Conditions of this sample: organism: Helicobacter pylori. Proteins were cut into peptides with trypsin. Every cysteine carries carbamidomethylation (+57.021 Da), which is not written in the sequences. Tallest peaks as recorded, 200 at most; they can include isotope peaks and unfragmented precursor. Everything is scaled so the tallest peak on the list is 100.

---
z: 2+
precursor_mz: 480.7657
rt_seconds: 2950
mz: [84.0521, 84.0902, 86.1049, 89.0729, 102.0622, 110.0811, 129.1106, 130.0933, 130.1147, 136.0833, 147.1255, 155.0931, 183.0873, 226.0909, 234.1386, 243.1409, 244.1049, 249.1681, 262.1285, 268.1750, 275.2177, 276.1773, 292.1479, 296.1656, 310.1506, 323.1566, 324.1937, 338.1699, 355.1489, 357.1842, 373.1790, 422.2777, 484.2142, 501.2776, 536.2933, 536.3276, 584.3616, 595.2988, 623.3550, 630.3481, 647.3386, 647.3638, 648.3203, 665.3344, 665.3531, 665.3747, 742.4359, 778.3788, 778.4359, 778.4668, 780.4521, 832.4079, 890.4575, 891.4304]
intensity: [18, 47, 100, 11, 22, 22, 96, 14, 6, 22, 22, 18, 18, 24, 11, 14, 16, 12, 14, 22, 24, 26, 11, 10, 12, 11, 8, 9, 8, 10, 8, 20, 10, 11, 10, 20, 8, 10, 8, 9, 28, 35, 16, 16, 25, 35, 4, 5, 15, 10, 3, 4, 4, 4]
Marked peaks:
296.1656	b3
422.2777	y3
536.3276	y4
647.3386	y5-H2O
665.3531	y5
778.4359	y6
Match: (-17.03)-QAIENFKK, fairly confident
Formula: C44H69N11O13; Precursor error: +9.6 ppm; Share of listed intensity explained: 12%; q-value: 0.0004; Protein match: Putative beta-lactamase HcpC (hcpC, O25728); Location: 263-270; Species: Helicobacter pylori; Precursor neutral mass: 959.517 Da; Order taken from the database: Q1-A2, F6-K8